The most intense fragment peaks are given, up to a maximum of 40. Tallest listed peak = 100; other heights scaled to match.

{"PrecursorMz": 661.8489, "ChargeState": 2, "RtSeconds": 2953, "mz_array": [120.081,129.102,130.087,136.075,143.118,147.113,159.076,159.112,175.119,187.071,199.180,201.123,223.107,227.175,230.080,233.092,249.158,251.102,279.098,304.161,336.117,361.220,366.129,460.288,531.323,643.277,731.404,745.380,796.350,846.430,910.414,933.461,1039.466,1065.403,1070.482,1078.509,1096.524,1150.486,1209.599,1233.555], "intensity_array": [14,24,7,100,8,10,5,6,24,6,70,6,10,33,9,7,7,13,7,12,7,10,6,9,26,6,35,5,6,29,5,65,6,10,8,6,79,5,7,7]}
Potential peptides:
1. LLYSDAEAVSVR (confident)
Chemical formula: C58H95N15O20; Monoisotopic mass: 1321.6878 Da; Mass error: -3.4 ppm; Explained intensity: 75%; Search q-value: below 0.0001; Source protein: Transcription initiation factor TFIID subunit 7-like (Taf7l, Q9D3R9); Position in protein: 277-288; Protein's organism: Mus musculus; Measured neutral mass: 1321.683 Da
Labelled peaks: 175.119 (y1+); 361.220 (y3+); 460.288 (y4+); 531.323 (y5+); 731.404 (y7+); 846.430 (y8+); 933.461 (y9+); 1096.524 (y10+); 1209.599 (y11+); 227.175 (b2+); 1078.509 (y10-H2O+); 199.180 (a2+); 159.076 (int. DA-CO); 187.071 (int. DA); 223.107 (int. YS-CO); 233.092 (int. YS-H2O); 251.102 (int. YS); 366.129 (int. YSD); 136.075 (Imm-Y)

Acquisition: The analysed material came from Mus musculus. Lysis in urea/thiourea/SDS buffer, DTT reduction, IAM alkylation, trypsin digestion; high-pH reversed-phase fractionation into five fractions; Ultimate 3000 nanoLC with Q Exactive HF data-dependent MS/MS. Sample conditions: material: male germ cells; time: round spermatids; fraction: fraction 1. Proteins were proteolysed with trypsin. Precursors were fragmented using HCD; instrument: Q Exactive HF.